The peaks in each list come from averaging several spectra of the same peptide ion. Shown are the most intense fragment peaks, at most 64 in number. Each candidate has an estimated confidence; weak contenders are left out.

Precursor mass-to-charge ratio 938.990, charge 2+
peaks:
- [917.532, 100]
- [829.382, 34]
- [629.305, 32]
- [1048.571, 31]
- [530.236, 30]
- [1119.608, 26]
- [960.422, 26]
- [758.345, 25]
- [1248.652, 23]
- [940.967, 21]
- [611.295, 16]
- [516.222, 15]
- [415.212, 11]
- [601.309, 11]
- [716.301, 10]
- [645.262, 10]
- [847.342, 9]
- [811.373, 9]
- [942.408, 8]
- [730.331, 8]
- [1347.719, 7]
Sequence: ITEADVEAMPYLQAVVK [90%]
PTMs: none; Bonds covered: 6 of 16
Peak assignments:
415.212 → b4
530.236 → b5
601.309 → a6
611.295 → b6-H2O
629.305 → b6
758.345 → b7
811.373 → b8-H2O
829.382 → b8
917.532 → y8
942.408 → b9-H2O
960.422 → b9
1048.571 → y9
1119.608 → y10
1248.652 → y11
1347.719 → y12

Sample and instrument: The sample was prepared from Zea mays. Ion dissociation was performed by CID.